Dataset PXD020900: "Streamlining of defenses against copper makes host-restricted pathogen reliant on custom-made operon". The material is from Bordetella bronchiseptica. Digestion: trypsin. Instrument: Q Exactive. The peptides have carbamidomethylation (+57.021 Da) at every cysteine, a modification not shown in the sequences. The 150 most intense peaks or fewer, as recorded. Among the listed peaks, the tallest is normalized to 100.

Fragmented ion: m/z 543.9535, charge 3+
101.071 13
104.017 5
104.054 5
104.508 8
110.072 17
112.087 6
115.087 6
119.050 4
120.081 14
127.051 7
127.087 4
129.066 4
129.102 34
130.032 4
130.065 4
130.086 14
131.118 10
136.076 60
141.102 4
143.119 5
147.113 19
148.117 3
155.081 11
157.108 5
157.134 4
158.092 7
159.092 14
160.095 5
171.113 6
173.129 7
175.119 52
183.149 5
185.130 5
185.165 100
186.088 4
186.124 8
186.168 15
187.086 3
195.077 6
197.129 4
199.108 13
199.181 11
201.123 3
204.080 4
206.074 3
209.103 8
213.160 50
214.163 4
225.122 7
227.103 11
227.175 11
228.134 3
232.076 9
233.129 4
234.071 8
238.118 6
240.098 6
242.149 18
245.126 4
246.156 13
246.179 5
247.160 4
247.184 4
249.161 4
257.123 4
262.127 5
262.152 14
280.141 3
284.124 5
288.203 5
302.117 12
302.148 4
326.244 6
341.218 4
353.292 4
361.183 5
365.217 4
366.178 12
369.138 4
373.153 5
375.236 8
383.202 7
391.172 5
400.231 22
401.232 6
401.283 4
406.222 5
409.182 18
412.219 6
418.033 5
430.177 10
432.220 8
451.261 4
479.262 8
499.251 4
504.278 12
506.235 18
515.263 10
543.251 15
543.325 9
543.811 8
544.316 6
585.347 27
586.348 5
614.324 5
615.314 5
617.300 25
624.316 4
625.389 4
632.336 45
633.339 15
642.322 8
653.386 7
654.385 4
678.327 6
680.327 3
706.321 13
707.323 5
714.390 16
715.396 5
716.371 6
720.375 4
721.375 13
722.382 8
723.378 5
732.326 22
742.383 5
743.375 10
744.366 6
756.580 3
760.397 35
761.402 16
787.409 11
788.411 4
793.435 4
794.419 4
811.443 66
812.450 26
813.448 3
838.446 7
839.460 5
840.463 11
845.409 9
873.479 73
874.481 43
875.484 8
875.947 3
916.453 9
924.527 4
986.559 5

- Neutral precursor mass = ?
  It comes to 1628.839 Da, via (m/z − 1.00728) × 3.

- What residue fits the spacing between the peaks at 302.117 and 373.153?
  A gap of 71.036 fits alanine (A), residue mass 71.037.

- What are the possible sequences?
  PGM[Oxidation]AGIYLPEGKPQR, confident

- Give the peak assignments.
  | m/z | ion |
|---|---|
| 101.071 | imm Q |
| 104.054 | imm M |
| 112.087 | imm R-NH3 |
| 127.087 | a2 |
| 136.076 | imm Y |
| 155.081 | b2 |
| 157.108 | y1-H2O |
| 158.092 | y1-NH3 |
| 175.119 | y1 |
| 238.118 | b3-CH4SO |
| 242.149 | internal AGI |
| 284.124 | internal PEG |
| 302.117 | b3 |
| 366.178 | b5-CH4SO |
| 373.153 | b4 |
| 383.202 | y3-NH3 |
| 400.231 | y3 |
| 401.232 | y3 iso1 |
| 406.222 | y7++ |
| 412.219 | internal PEGK |
| 430.177 | b5 |
| 479.262 | b6-CH4SO |
| 585.347 | y5 |
| 586.348 | y5 iso1 |
| 642.322 | b7-CH4SO |
| 678.327 | a7 |
| 706.321 | b7 |
| 707.323 | b7 iso1 |
| 714.390 | y6 |
| 715.396 | y6 iso1 |
| 793.435 | y7-H2O |
| 794.419 | y7-NH3 |
| 811.443 | y7 |
| 812.450 | y7 iso1 |
| 813.448 | y7 iso2 |
| 916.453 | b9 |
| 924.527 | y8 |

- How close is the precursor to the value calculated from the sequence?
  m/z (calc) = 543.9521; error = +2.6 ppm.

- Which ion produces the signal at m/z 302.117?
  The peak at m/z 302.117 belongs to b3, i.e. the first 3 residues (PGM), charge 1+.

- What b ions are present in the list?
  b2, b3, b4, b5, b7 and b9.